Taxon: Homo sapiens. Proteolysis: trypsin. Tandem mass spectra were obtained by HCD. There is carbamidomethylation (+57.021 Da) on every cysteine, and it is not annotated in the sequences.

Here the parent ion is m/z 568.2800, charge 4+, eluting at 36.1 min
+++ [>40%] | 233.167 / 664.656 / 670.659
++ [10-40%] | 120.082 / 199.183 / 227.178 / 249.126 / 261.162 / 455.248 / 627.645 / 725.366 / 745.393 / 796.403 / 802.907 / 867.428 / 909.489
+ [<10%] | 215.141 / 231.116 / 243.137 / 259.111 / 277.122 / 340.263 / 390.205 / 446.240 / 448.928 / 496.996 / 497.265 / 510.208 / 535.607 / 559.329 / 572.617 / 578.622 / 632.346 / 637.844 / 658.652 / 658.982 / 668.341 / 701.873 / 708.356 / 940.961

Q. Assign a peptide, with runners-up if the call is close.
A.
* FIEFEDSQEQEKKDLQTR (0.99)

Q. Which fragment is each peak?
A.
* 632.346 = y5
* 637.844 = y10++
* 701.873 = y11++
* 745.393 = y12++
* 497.265 = y12+++
* 802.907 = y13++
* 535.607 = y13+++
* 867.428 = y14++
* 578.622 = y14+++
* 940.961 = y15++
* 627.645 = y15+++
* 670.659 = y16+++
* 708.356 = y17+++
* 261.162 = b2
* 390.205 = b3
* 233.167 = a2
* 215.141 = int IE-CO
* 243.137 = int IE
* 249.126 = int EF-CO
* 259.111 = int EF-H2O
* 277.122 = int EF
* 120.082 = immonium F

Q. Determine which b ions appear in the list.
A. b2 and b3.

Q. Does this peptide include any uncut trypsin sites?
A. The enzyme failed to cut after K12 and K13, giving a count of 2.

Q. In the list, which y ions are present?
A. y5, y10, y11, y12, y13, y14, y15, y16 and y17.

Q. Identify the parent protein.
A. C-Jun-amino-terminal kinase-interacting protein 4 (SPAG9, O60271), residues 103 to 120.